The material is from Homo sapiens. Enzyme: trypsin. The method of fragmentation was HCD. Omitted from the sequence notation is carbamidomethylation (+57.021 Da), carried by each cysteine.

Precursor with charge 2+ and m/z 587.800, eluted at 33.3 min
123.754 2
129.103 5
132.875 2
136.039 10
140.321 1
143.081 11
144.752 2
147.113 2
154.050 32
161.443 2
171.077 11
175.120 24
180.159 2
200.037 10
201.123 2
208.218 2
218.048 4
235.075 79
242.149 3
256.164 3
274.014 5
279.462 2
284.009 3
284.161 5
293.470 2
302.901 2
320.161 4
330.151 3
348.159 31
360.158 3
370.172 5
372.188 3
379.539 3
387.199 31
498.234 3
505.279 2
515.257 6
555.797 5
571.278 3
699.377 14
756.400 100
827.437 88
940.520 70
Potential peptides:
- SM(ox)LAGLAQPDR [very strong]
Formula: C48H83N15O17S
Theoretical neutral mass: 1173.5812 Da
Intensity explained: 80%
From protein: LON peptidase N-terminal domain and RING finger protein 2 (LONRF2, Q1L5Z9)
Observed mass: 1173.585 Da
Ions assigned: b2-CH4SO 171.077; y1 175.120; b2 235.075; int. LAG 242.149; b3-CH4SO 284.161; a3 320.161; b3-H2O 330.151; b3 348.159; y3-NH3 370.172; y3 387.199; y4-NH3 498.234; y4 515.257; p-CH4SO++ 555.797; y6 699.377; y7 756.400; y8 827.437; y9 940.520